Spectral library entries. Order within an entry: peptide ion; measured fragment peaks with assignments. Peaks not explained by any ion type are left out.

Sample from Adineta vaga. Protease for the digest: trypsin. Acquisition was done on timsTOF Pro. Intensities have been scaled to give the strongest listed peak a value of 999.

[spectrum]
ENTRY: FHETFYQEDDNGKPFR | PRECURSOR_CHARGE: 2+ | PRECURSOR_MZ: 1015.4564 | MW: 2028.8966
285.1310   211 (b2)
414.1763   737 (b3)
419.2407   917 (y3)
515.2268   317 (b4)
718.4047   752 (y6)
808.8754   415 (y13^2)
864.8892   336 (y14-NH3^2)
873.3871   315 (y14^2)
873.8911   394 (y14^2 iso1)
931.4290   247 (y8-NH3)
935.3950   219 (b7-H2O)
941.9053   190 (y15^2)
953.4110   512 (b7)
1006.4317   226 (parent-H2O^2)
1006.9508   999 (parent-NH3^2)
1077.4958   394 (y9)
1312.5178   197 (b10)
1368.6097   276 (y11)
Posterior probability: 99%

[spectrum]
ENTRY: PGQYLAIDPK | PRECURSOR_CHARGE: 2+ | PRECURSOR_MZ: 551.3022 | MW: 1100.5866
244.1662   999 (y2)
255.1425   50 (a3)
283.1397   388 (b3)
348.1902   64 (int(YLA))
349.1516   155 (int(GQY))
359.1985   66 (y3)
413.2410   75 (int(LAID))
418.2109   265 (a4)
446.2027   580 (b4)
472.2780   147 (y4)
476.2506   80 (int(QYLA))
531.2935   317 (a5)
543.3118   654 (y5)
559.2878   287 (b5)
602.3333   200 (a6)
613.2944   114 (b6-NH3)
630.3290   527 (b6)
656.3970   508 (y6)
726.3859   70 (b7-NH3)
743.4097   119 (b7)
819.4636   493 (y7)
841.4166   230 (b8-NH3)
858.4395   657 (b8)
947.5196   89 (y8)
1004.5418   860 (y9)
Posterior probability: 99%